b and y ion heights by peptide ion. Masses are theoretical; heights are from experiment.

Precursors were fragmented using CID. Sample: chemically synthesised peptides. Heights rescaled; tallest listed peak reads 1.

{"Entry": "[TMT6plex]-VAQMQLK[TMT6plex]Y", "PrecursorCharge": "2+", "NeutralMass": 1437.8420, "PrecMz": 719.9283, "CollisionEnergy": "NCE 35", "peak_list": {"329.24": [0.260, "b(1)"],"390.74": [0.010, "y(4)++"],"400.28": [0.160, "b(2)"],"528.33": [0.210, "b(3)"],"539.34": [0.260, "y(2)"],"555.81": [0.010, "y(7)++"],"629.39": [1.000, "b(7)++"],"652.42": [0.180, "y(3)"],"659.37": [0.160, "b(4)"],"780.48": [0.180, "y(4)"],"787.43": [0.170, "b(5)"],"900.52": [0.170, "b(6)"],"911.52": [0.220, "y(5)"],"1039.58": [0.170, "y(6)"],"1110.62": [0.490, "y(7)"]}}

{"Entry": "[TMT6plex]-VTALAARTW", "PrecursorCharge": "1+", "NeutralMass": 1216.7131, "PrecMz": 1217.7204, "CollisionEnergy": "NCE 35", "peak_list": {"430.29": [0.180, "b(2)"],"462.25": [0.020, "y(3)"],"501.32": [0.400, "b(3)"],"533.28": [0.040, "y(4)"],"604.32": [0.060, "y(5)"],"614.41": [0.790, "b(4)"],"685.44": [1.000, "b(5)"],"717.40": [0.080, "y(6)"],"756.48": [0.620, "b(6)"],"788.44": [0.130, "y(7)"],"889.49": [0.070, "y(8)"],"912.58": [0.810, "b(7)"],"1013.63": [0.440, "b(8)"]}}

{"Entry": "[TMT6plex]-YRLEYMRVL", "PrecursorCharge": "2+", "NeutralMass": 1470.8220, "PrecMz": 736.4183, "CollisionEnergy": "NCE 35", "peak_list": {"231.17": [0.020, "y(2)"],"387.27": [0.030, "y(3)"],"393.23": [0.040, "b(1)"],"396.23": [0.010, "b(4)++"],"405.71": [0.010, "y(6)++"],"477.77": [0.040, "b(5)++"],"518.31": [0.060, "y(4)"],"540.31": [0.070, "y(8)++"],"543.29": [0.100, "b(6)++"],"549.33": [0.100, "b(2)"],"621.34": [1.000, "b(7)++"],"662.42": [0.320, "b(3)"],"670.87": [0.820, "b(8)++"],"681.38": [0.430, "y(5)"],"791.46": [0.310, "b(4)"],"810.42": [0.040, "y(6)"],"923.50": [0.140, "y(7)"],"954.52": [0.030, "b(5)"],"1079.60": [0.020, "y(8)"],"1085.57": [0.060, "b(6)"],"1241.67": [0.040, "b(7)"]}}

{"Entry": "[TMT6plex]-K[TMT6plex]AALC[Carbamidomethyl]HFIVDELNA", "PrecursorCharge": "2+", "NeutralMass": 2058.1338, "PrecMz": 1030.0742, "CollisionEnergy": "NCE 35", "peak_list": {"587.43": [0.050, "b(1)"],"643.88": [0.390, "b(7)++"],"658.47": [0.020, "b(2)"],"700.42": [0.480, "b(8)++"],"729.50": [0.050, "b(3)"],"749.95": [0.340, "b(9)++"],"773.40": [0.010, "y(7)"],"807.47": [1.000, "b(10)++"],"842.59": [0.070, "b(4)"],"871.99": [0.730, "b(11)++"],"920.47": [0.020, "y(8)"],"928.53": [0.370, "b(12)++"],"985.55": [0.780, "b(13)++"],"1002.62": [0.080, "b(5)"],"1057.53": [0.010, "y(9)"],"1139.68": [0.080, "b(6)"],"1217.56": [0.020, "y(10)"],"1286.74": [0.070, "b(7)"],"1330.65": [0.010, "y(11)"],"1399.83": [0.060, "b(8)"],"1401.68": [0.010, "y(12)"],"1472.72": [0.010, "y(13)"],"1498.90": [0.020, "b(9)"],"1613.92": [0.010, "b(10)"]}}

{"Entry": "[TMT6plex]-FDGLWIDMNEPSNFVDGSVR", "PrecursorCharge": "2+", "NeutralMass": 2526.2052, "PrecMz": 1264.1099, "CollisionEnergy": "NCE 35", "peak_list": {"377.24": [0.014, "b(1)"],"418.24": [0.333, "y(4)"],"492.27": [0.431, "b(2)"],"533.27": [0.014, "y(5)"],"549.29": [0.125, "b(3)"],"632.34": [0.028, "y(6)"],"662.37": [0.236, "b(4)"],"779.40": [0.042, "y(7)"],"848.45": [0.333, "b(5)"],"893.45": [0.028, "y(8)"],"933.43": [0.014, "y(16)++"],"961.53": [0.208, "b(6)"],"980.48": [0.028, "y(9)"],"989.97": [0.014, "y(17)++"],"1075.99": [0.069, "y(19)++"],"1076.56": [0.861, "b(7)"],"1077.53": [1.000, "y(10)"],"1206.57": [0.111, "y(11)"],"1207.60": [0.125, "b(8)"],"1320.62": [0.111, "y(12)"],"1321.64": [0.167, "b(9)"],"1450.69": [0.444, "b(10)"],"1451.66": [0.972, "y(13)"],"1566.69": [0.264, "y(14)"],"1679.77": [0.125, "y(15)"],"1748.82": [0.014, "b(13)"],"1865.85": [0.111, "y(16)"],"1895.88": [0.028, "b(14)"],"1994.95": [0.042, "b(15)"]}}